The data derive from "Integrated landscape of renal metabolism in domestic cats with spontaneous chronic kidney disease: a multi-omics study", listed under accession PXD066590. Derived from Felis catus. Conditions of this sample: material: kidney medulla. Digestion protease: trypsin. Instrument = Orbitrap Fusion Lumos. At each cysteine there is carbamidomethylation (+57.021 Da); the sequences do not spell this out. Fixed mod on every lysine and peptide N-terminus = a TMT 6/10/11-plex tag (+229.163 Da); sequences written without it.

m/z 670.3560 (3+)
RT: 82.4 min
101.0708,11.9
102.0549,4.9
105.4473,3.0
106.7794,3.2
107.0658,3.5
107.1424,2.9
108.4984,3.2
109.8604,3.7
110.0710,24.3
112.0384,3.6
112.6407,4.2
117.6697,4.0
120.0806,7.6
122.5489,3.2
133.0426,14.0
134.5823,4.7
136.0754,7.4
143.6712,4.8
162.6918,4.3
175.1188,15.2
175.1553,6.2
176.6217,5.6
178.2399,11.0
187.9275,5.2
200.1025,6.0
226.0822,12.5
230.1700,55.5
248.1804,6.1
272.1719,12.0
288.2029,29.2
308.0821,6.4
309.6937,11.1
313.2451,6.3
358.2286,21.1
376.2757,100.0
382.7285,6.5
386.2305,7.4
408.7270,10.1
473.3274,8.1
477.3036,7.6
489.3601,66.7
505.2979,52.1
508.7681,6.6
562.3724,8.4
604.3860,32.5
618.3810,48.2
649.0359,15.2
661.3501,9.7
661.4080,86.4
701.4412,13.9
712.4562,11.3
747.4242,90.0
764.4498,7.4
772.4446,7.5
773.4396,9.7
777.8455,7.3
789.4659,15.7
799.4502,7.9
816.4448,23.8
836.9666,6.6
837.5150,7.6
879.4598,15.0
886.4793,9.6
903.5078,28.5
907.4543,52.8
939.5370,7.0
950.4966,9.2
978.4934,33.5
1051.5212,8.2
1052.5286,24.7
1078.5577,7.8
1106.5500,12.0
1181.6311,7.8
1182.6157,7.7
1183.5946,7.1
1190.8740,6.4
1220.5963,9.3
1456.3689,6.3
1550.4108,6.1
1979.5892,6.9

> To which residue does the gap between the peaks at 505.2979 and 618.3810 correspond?
Delta = 113.0831; match: leucine or isoleucine (L/I) (residue mass 113.0841).

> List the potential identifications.
QFLECAQNQGDLK
Conf.: 0.99

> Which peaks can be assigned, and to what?
immonium Q	101.0708
immonium E	102.0549
immonium F	120.0806
immonium C(cam)	133.0426
int AQ	200.1025
whole tag	230.1700
b1	358.2286
y1	376.2757
y5-H2O(2+)	386.2305
a2	477.3036
y2	489.3601
b2	505.2979
y3	604.3860
b3	618.3810
y4	661.4080
b4	747.4242
y5-NH3	772.4446
y5	789.4659
a5	879.4598
y6-NH3	886.4793
y6	903.5078
b5	907.4543
a6	950.4966
b6	978.4934
a7	1078.5577
b7	1106.5500
b8	1220.5963

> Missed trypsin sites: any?
No.

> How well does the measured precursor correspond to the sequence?
With a calculated m/z of 670.3557, the error comes to +0.4 ppm.